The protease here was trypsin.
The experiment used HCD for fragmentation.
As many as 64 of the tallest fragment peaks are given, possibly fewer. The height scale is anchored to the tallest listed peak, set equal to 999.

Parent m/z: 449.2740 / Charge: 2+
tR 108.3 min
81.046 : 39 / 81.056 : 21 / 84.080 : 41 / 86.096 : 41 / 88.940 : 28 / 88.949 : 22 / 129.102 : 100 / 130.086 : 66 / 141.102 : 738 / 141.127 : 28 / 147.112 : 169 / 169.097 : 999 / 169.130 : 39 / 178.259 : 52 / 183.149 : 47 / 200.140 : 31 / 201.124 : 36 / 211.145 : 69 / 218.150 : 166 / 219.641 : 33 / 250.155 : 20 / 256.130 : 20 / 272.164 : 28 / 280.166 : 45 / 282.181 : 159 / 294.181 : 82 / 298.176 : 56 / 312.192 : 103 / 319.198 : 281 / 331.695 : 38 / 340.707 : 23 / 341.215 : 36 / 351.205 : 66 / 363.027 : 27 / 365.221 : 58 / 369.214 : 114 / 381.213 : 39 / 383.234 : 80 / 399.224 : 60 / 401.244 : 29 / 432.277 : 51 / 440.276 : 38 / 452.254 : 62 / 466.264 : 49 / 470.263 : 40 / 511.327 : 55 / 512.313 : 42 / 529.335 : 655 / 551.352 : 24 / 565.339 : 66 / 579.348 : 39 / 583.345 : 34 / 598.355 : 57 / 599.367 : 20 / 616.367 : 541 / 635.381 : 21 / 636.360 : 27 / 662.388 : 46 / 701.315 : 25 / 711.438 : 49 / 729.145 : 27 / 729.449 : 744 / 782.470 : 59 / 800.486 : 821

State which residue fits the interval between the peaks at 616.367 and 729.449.
That is a gap of 113.082, so it matches leucine or isoleucine (L/I) (residue mass 113.084).

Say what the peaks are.
147.112 y1 +K, 218.150 y2 +A, 319.198 y3 +T, 432.277 y4 +L, 529.335 y5 +P, 616.367 y6 +S, 729.449 y7 +L, 800.486 y8 +A, 169.097 b2 +PA, 282.181 b3 +L, 369.214 b4 +S, 466.264 b5 +P, 579.348 b6 +L, 129.102 y1-H2O, 130.086 y1-NH3, 200.140 y2-H2O, 201.124 y2-NH3, 511.327 y5-H2O, 512.313 y5-NH3, 598.355 y6-H2O, 711.438 y7-H2O, 782.470 y8-H2O, 351.205 b4-H2O, 662.388 b7-H2O, 141.102 a2, 551.352 a6, 183.149 internal PL-CO, 211.145 internal PL, 280.166 internal LSP-H2O, 294.181 internal PLT-H2O, 298.176 internal LSP, 312.192 internal PLT, 399.224 internal SPLT, 84.080 imm(K-NH3), 86.096 imm(L/I)

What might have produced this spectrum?
PALSPLTAK
ID confidence: very strong

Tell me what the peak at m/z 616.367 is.
The annotation at m/z 616.367 is y6, which stands for the last 6 residues (SPLTAK), charge 1+.

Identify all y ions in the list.
y1, y2, y3, y4, y5, y6, y7 and y8.

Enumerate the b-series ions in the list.
b2, b3, b4, b5 and b6.